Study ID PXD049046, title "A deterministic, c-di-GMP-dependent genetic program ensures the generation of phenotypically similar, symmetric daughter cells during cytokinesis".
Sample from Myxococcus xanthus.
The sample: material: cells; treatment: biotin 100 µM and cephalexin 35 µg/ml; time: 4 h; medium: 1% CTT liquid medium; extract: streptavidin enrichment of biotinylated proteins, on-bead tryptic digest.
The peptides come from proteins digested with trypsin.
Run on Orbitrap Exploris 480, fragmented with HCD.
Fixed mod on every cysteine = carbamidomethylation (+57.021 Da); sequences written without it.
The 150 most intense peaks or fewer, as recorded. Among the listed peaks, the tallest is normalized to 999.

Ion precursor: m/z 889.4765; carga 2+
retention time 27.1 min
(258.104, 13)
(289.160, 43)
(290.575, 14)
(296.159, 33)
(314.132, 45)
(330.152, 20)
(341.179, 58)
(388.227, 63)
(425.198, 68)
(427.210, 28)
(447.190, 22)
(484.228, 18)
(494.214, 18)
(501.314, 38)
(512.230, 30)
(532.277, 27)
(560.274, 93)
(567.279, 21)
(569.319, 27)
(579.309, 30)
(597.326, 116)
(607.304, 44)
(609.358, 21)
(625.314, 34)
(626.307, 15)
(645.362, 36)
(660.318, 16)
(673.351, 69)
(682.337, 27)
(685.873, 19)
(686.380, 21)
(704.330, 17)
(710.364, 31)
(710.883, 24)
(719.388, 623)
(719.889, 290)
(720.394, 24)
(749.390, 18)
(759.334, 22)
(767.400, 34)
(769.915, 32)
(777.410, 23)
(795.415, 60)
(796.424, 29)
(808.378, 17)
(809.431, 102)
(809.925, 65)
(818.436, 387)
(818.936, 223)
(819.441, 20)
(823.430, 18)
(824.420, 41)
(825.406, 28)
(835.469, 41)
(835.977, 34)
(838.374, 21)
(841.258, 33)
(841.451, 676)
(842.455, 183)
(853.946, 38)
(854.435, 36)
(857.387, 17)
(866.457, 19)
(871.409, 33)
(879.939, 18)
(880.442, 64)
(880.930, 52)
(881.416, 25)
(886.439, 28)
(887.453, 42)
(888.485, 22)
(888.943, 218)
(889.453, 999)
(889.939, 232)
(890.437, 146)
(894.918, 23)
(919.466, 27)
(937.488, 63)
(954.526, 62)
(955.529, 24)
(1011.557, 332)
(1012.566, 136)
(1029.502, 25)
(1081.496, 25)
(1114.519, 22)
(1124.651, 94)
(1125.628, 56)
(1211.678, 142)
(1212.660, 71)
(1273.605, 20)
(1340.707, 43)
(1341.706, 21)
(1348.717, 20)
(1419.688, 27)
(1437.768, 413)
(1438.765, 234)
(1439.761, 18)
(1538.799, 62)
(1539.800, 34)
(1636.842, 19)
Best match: AAPTPESLGLPQDIVNR
How sure: 0.99
Formula: C77H128N22O26
Error: +0.8 ppm
Precursor neutral mass: 1776.938 Da
Residues the ladder does not order: P11-D13, N16-R17
Fragment assignments: 841.451 y7, 719.388 y13^2+, 1437.768 y13, 818.436 y15^2+, 1011.557 y9, 719.889 y13^2+ isotope, 1438.765 y13 isotope, 818.936 y15^2+ isotope, 842.455 y7 isotope, 1211.678 y11, 1012.566 y9 isotope, 597.326 y11-H2O^2+, 809.431 y15-H2O^2+, 1124.651 y10, 388.227 y3, 937.488 b10, 954.526 y8, 1538.799 y14, 341.179 b4, 314.132 PES internal, 1340.707 y12, 289.160 y2, 824.420 b9, 501.314 y4, 853.946 y16^2+, 1539.800 y14 isotope, 767.400 b8, 625.314 PTPESL internal, 296.159 PTP internal, 769.915 y14^2+, 512.230 PTPES internal, 796.424 a9, 955.529 y8 isotope, 710.883 y13-NH3^2+, 720.394 y13^2+ 2nd isotope, 1341.706 y12 isotope, 567.279 b6, 819.441 y15^2+ 2nd isotope, 1439.761 y13 2nd isotope, 823.430 y7-H2O, 749.390 b8-H2O